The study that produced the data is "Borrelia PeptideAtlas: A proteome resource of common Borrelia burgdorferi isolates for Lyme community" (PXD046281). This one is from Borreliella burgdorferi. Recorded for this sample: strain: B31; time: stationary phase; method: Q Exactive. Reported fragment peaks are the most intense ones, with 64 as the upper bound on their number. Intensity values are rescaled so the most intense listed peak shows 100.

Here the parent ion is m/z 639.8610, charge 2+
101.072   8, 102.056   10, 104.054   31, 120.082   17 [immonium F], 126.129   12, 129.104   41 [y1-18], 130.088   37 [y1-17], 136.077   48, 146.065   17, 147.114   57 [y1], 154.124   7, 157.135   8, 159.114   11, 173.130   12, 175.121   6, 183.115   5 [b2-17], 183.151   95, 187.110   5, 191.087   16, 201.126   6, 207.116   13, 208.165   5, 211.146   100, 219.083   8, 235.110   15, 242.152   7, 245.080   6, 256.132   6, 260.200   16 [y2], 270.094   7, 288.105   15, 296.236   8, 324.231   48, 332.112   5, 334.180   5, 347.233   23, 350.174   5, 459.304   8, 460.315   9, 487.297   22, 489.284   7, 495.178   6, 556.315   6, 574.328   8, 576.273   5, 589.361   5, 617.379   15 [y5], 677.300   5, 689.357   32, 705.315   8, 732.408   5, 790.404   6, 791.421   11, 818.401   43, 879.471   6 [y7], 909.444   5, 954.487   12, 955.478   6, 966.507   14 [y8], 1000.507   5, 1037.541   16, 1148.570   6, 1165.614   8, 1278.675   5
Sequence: KALSN[+0.9840]FSNRIK
Posterior probability: 0.95
Elemental formula: C56H95N17O17
Precursor error: -1.4 ppm
Intensity explained: 20%
Backbone bonds with an ion: 5 of 10